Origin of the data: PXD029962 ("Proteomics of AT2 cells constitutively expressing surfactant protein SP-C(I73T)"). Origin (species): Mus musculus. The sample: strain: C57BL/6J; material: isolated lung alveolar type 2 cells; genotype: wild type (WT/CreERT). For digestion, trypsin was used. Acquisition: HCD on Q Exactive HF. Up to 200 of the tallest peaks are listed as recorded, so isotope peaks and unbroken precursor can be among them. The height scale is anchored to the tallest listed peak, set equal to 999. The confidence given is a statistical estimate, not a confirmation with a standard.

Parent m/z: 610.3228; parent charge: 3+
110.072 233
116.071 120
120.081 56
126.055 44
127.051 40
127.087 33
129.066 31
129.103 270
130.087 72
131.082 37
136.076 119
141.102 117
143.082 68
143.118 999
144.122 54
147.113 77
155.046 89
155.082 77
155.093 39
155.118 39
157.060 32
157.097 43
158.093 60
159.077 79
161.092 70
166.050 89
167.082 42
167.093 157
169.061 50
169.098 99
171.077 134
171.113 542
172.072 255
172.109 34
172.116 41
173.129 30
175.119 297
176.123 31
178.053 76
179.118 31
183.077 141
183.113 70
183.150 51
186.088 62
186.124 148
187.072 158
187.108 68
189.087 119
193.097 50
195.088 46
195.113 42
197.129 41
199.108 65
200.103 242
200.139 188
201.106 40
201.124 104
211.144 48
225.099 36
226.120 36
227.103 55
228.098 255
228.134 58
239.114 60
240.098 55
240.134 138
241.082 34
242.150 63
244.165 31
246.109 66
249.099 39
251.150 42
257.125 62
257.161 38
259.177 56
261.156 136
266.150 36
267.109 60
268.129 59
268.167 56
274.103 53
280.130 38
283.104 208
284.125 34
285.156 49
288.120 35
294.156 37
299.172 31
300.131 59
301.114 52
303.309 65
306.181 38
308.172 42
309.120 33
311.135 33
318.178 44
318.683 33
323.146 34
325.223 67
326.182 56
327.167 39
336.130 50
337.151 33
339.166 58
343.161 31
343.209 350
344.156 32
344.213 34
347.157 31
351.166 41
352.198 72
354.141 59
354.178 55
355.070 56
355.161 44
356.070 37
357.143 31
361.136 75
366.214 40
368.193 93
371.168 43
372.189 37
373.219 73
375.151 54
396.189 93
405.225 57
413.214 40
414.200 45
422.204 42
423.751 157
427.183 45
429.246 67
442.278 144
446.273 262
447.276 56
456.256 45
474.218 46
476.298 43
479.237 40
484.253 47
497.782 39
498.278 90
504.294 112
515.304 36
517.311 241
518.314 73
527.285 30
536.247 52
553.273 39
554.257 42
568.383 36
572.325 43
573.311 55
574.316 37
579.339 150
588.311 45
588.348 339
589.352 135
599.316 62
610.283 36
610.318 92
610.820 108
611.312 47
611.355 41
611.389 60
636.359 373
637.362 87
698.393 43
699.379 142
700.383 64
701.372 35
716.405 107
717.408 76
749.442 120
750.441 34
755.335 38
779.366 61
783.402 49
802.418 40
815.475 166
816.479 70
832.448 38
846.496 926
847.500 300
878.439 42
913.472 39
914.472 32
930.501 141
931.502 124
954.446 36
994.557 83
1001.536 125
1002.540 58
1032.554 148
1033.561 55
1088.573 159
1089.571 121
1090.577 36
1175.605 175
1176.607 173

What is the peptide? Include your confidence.
AVAQGNLSSADVQAAK[+57.0215]NK
Certainty: probable, 90%

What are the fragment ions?
y1 147.113, y2 261.156, y2^2 131.082, y3 446.273, y4 517.311, y5 588.348, y6 716.405, y7 815.475, y8 930.501, y9 1001.536, y10 1088.573, y11 1175.605, y11^2 588.311, b2 171.113, b3 242.150, y1-H2O 129.103, y1-NH3 130.087, y3-NH3 429.246, y6-NH3 699.379, y8-NH3 913.472, b4-H2O 352.198, a2 143.118, int SSA-H2O 228.098, int SSA 246.109, int AQG 257.125, int SAD 274.103, int GNL 285.156, int VAQ 299.172, int QGN 300.131, int DVQ 343.161, int SSAD 361.136, int AQGN 371.168, int GNLS 372.189, int QGNL 413.214, int ADVQ 414.200, int QAAK[+57.0215] 456.256, a2+i 144.122, b2+i 172.116, y3+i 447.276, y4+i 518.314, y5+i 589.352, y6-NH3+i 700.383, y6+i 717.408, y7+i 816.479, y8-NH3+i 914.472, y8+i 931.502, y9+i 1002.540, y10+i 1089.571, y10+2i 1090.577, y11+i 1176.607

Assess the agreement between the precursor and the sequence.
The deviation from the calculated m/z of 610.3219 is +1.5 ppm.

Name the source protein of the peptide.
Cytochrome b-c1 complex subunit 2, mitochondrial (Uqcrc2, Q9DB77), residues 360 to 377.

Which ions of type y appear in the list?
y1, y2, y3, y4, y5, y6, y7, y8, y9, y10 and y11.